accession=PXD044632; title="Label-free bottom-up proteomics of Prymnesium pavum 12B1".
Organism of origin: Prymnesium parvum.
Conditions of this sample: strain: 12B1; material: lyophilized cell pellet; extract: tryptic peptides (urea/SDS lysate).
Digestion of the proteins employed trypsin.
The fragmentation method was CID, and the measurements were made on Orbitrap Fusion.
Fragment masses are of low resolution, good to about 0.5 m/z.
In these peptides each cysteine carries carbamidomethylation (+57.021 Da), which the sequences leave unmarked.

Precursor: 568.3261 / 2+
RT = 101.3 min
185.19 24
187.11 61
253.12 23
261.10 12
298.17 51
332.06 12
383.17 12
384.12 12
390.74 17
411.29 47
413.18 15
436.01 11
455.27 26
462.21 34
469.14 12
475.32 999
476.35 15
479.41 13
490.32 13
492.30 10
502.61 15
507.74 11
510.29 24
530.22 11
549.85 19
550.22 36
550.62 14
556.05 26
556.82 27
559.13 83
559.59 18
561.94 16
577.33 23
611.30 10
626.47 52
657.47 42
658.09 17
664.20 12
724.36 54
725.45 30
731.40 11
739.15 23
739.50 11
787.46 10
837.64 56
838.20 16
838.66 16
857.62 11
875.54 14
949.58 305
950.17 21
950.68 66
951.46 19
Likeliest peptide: SVPILFFANK
Chance of being right: 99%
Calculated monoisotopic mass: 1134.6437 Da; Mass error: -5.4 ppm; Explained intensity: 63%; Backbone bonds with an ion: 3 of 9; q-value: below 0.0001; Source protein: ADP-ribosylation factor-like protein 6 (AB1Y20_002300, A0AB34J8J7); Position in protein: 120-129; Observed mass: 1134.638 Da; Stretches of unproven order: S1-V2, P3-L5, F7-K10
Interpreted peaks:
626.47 → y5
949.58 → y8
475.32 → y8²⁺
187.11 → b2
510.29 → b5
657.47 → b6
462.21 → y4-NH3
559.13 → prec-H2O²⁺